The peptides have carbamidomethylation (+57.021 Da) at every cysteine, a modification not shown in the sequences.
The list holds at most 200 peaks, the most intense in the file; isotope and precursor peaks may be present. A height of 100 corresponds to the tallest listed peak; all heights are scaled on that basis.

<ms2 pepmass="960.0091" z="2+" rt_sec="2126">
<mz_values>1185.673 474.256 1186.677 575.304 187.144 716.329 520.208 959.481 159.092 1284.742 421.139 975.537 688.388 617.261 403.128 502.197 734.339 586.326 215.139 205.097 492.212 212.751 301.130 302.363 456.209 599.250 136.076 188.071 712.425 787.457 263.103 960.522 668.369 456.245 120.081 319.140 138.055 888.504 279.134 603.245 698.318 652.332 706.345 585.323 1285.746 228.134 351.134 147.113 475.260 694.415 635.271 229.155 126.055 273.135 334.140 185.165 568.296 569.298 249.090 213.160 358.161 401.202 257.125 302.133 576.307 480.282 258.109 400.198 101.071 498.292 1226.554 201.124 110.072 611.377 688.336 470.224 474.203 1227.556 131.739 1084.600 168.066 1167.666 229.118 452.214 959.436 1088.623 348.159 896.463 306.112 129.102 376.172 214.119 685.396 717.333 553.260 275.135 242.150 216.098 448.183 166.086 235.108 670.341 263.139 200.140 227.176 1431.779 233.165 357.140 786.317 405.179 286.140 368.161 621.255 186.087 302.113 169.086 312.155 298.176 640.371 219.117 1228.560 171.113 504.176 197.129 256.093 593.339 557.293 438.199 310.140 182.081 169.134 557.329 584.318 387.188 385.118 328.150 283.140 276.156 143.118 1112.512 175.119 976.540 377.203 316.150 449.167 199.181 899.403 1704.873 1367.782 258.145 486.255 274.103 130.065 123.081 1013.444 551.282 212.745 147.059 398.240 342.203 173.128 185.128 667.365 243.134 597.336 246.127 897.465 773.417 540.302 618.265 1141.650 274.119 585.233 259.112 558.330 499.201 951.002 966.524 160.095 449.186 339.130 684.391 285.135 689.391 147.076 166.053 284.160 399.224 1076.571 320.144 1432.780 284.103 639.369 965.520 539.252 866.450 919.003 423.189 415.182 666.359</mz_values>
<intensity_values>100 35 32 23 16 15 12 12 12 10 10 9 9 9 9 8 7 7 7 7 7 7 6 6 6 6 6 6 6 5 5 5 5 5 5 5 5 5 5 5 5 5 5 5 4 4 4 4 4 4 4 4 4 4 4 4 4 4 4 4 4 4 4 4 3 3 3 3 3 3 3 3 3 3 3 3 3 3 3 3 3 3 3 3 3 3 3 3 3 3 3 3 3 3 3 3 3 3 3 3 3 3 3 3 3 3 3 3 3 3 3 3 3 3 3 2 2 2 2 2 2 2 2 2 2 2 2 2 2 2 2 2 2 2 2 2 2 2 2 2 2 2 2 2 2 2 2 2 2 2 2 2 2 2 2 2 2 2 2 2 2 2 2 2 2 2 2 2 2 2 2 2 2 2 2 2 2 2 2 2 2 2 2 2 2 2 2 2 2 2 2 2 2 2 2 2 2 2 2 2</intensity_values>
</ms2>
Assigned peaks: y(1) +K 147.113 | y(2) +E 276.156 | y(3) +T 377.203 | y(4) +P 474.256 | y(5) +T 575.304 | y(6) +I 688.388 | y(7) +V 787.457 | y(8) +T 888.504 | y(9) +S 975.537 | y(10) +L 1088.623 | y(11) +P 1185.673 | y(11) 2+ 593.339 | y(12) +V 1284.742 | y(13) +M(+15.99) 1431.779 | y(16) +N(+0.98)GT 1704.873 | b(2) +TL 215.139 | b(4) +N(+0.98)G 387.188 | b(6) +TM(+15.99) 635.271 | b(7) +V 734.339 | y(1)-H2O 129.102 | y(2)-H2O 258.145 | y(4)-H2O 456.245 | y(5)-H2O 557.293 | y(11)-H2O 1167.666 | y(13)-CH4SO 1367.782 | b(2)-H2O 197.129 | b(3)-H2O 312.155 | b(5)-H2O 470.224 | b(6)-H2O 617.261 | b(7)-CH4SO 670.341 | b(7)-H2O 716.329 | a(2) 187.144 | a(7) 706.345 | precursor-H2O 2+ 951.002 | internal LS-CO 173.128 | internal VI-CO 185.165 | internal LS 201.124 | internal VI 213.160 | internal LN(+0.98) 229.118 | internal TM(+15.99) 249.090 | internal N(+0.98)GT-H2O 256.093 | internal N(+0.98)GT 274.103 | internal LN(+0.98)G 286.140 | internal PLS 298.176 | internal GTM(+15.99) 306.112 | internal PTE-H2O 310.140 | internal PTE 328.150 | internal TM(+15.99)V 348.159 | internal PLST 399.224 | internal GTM(+15.99)V 405.179 | internal N(+0.98)GTM(+15.99) 421.139 | internal PLSTV 498.292 | internal PLSTVI 611.377 | y(4) 13C 475.260 | y(5) 13C 576.307 | b(6)-H2O 13C 618.265 | y(6) 13C 689.391 | b(7)-H2O 13C 717.333 | y(9) 13C 976.540 | y(11) 13C 1186.677 | y(12) 13C 1285.746 | y(13) 13C 1432.780
Rank 1: TLN(+0.98)GTM(+15.99)VPLSTVITPTEK (prob. 95%)
Intensity explained: 48%

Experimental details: The analysed material came from Legionella pneumophila. Digest: trypsin. Peptides were fragmented with HCD and the spectra were recorded on Q Exactive.